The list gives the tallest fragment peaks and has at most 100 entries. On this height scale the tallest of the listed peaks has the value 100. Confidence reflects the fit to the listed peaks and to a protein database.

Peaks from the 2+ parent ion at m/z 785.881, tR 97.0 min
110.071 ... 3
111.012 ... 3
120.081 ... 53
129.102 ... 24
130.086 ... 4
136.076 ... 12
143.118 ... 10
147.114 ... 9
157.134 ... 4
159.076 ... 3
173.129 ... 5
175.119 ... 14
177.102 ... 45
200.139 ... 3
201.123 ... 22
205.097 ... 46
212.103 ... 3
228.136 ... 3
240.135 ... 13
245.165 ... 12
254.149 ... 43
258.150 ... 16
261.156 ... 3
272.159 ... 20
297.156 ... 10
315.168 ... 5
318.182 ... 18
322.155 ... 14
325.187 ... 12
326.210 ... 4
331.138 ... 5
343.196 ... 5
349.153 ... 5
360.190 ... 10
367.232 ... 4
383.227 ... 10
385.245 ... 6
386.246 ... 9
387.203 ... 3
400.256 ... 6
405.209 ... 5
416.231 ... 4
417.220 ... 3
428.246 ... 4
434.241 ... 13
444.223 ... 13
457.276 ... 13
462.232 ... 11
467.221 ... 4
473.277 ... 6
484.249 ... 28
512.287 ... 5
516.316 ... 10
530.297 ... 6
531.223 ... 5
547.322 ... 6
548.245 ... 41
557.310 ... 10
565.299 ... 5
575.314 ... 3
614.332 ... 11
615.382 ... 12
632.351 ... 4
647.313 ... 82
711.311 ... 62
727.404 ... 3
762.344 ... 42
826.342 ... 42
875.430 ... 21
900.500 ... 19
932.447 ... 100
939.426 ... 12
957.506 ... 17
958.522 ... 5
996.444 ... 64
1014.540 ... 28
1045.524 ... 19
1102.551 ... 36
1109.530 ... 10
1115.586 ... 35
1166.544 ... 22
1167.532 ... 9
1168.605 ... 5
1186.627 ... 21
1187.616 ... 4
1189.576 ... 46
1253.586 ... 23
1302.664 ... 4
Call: GFLSGLGIDYPEM(+15.99)R - confident, 99%
PTMs: oxidation on M13
Formula: C70H107N17O22S
Monoisotopic mass: 1569.7497 Da
Explained intensity: 67%
Protein: Penicillin-binding protein 1a membrane carboxypeptidase (pbp1a, Q8DVL4)
Location: 441-454
Protein's organism: Streptococcus mutans
What each peak is: 932.447 (y(8)-CH4SO) | 647.313 (y(5)-CH4SO) | 996.444 (y(8)) | 711.311 (y(5)) | 120.081 (imm F) | 1189.576 (y(11)-CH4SO) | 205.097 (b(2)) | 177.102 (a(2)) | 826.342 (y(6)) | 762.344 (y(6)-CH4SO) | 548.245 (y(4)) | 1102.551 (b(11)-H2O) | 484.249 (y(4)-CH4SO) | 1253.586 (y(11)) | 1166.544 (y(10)) | 201.123 (internal LS) | 875.430 (y(7)-CH4SO) | 1045.524 (y(9)-CH4SO) | 318.182 (b(3)) | 322.155 (y(2)) | 175.119 (y(1)) | 434.241 (a(5)) | 444.223 (b(5)-H2O) | 136.076 (imm Y) | 939.426 (y(7)) | 462.232 (b(5)) | 614.332 (b(7)-H2O) | 1109.530 (y(9)) | 557.310 (b(6)-H2O) | 547.322 (a(6)) | 315.168 (internal SGLG) | 173.129 (internal LS-CO) | 531.223 (y(4)-NH3) | 405.209 (b(4)) | 1302.664 (y(12)-CH4SO) | 632.351 (b(7)) | 575.314 (b(6)) | 727.404 (b(8)-H2O) | 387.203 (b(4)-H2O) | 228.136 (internal GLG)

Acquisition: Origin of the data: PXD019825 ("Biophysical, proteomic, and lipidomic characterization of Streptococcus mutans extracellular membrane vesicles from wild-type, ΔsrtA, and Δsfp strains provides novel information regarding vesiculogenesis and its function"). Organism of origin: Streptococcus mutans serotype C. Sample conditions: material: cytoplasmic membrane; medium: Terleckyj defined medium; genotype: srtA deletion. Digestion protease: trypsin. Acquisition was done on Q Exactive HF.